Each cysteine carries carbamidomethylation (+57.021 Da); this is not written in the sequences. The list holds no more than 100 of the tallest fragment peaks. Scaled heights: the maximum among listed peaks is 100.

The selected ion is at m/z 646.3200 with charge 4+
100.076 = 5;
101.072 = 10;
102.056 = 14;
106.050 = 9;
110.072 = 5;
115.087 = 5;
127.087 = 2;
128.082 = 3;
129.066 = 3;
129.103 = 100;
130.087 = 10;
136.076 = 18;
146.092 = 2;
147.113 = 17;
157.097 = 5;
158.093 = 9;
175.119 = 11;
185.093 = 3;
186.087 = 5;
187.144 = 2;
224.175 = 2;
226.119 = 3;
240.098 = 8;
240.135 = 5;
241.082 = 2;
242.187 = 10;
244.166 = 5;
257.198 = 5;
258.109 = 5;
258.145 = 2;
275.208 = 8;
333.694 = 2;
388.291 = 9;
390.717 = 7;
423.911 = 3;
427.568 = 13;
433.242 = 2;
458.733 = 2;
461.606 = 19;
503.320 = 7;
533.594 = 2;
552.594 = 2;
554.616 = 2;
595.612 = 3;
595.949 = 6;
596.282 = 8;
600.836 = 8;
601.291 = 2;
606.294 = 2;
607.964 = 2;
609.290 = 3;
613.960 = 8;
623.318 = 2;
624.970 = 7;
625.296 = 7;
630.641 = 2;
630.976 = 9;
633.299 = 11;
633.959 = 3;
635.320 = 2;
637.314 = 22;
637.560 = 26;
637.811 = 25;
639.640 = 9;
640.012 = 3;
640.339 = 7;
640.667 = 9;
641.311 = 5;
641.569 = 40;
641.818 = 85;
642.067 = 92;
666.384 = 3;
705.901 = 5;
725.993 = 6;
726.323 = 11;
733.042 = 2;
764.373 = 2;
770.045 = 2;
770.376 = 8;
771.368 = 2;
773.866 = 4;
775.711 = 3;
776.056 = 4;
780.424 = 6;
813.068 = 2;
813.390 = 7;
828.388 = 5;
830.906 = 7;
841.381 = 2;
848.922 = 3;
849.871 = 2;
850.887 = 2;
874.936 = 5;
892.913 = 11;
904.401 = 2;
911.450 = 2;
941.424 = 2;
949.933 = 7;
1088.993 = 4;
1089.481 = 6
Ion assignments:
m/z 147.11: y_1
m/z 275.21: y_2
m/z 388.29: y_3
m/z 503.32: y_4
m/z 666.38: y_5
m/z 333.69: y_5 2+
m/z 780.42: y_6
m/z 390.72: y_6 2+
m/z 641.31: y_11 2+
m/z 848.92: y_14 2+
m/z 609.29: y_15 3+
m/z 775.71: y_19 3+
m/z 601.29: b_15 3+
m/z 129.10: y_1-H2O
m/z 130.09: y_1-NH3
m/z 257.20: y_2-H2O
m/z 240.10: b_2-NH3
m/z 625.30: b_5-H2O
m/z 828.39: b_14-NH3 2+
m/z 892.91: b_15-NH3 2+
m/z 949.93: b_16-NH3 2+
m/z 1088.99: b_18-NH3 2+
m/z 101.07: a_1
m/z 641.57: p-H2O 4+
m/z 641.82: p-NH3 4+
m/z 102.06: E immonium
m/z 136.08: Y immonium
m/z 642.07: p-NH3 4+ isotope
Matches:
- QQEEKIEKMRAEDGENYDIKK via the M+1 peak - fair, 80%
Observed mass: 2581.251 Da (M+1 peak)

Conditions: This sample is of Homo sapiens origin. Experimental condition: strain: K562; material: cytoplasmic fraction; extract: total protein; method: nanoLC-MS/MS Q Exactive Plus, data-dependent. Digestion protease: trypsin. The technique used to fragment the peptides was HCD.